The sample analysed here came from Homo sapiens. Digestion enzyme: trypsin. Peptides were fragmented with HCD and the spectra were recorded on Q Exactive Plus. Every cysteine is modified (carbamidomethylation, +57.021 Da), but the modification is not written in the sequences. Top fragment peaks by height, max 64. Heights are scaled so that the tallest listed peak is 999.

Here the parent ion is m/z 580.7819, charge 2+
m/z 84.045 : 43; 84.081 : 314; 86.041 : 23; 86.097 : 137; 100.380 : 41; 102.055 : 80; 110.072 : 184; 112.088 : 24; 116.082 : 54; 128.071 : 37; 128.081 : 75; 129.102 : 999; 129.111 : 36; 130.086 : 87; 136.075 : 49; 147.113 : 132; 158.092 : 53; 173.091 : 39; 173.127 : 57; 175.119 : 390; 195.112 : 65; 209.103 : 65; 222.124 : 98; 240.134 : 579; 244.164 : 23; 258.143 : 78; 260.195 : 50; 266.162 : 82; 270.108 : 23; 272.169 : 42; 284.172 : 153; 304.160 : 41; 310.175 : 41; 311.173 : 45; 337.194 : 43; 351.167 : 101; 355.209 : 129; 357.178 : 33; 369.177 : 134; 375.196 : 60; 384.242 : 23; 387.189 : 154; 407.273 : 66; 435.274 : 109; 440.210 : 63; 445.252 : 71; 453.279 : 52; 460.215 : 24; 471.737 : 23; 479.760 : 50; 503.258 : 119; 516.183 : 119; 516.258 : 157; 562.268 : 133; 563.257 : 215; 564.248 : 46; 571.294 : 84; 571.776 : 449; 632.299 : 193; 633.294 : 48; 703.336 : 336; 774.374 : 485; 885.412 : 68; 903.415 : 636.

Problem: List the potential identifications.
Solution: EKEAAEQAER
Match probability: 0.99

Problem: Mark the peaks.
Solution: 84.05 immonium E-H2O, 84.08 immonium K-NH3, 102.06 a_1+, 112.09 immonium R-NH3, 158.09 y_1-NH3+, 175.12 y_1+, 240.13 b_2-H2O+, 258.14 b_2+, 304.16 y_2+, 369.18 b_3-H2O+, 375.20 y_3+, 387.19 b_3+, 440.21 b_4-H2O+, 503.26 y_4+, 516.26 y_9++, 571.78 p-H2O++, 632.30 y_5+, 703.34 y_6+, 774.37 y_7+, 885.41 y_8-H2O+, 903.42 y_8+

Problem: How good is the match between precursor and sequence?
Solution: The calculated m/z comes out at 580.7807, for an error of +2.0 ppm.

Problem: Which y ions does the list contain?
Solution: y1, y2, y3, y4, y5, y6, y7, y8 and y9.

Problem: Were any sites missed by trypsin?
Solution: Missed cleavage count: 1; located after K2.

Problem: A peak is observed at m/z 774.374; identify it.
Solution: At m/z 774.374 the ion is y_7+, which denotes the last 7 residues (AAEQAER), charge 1+.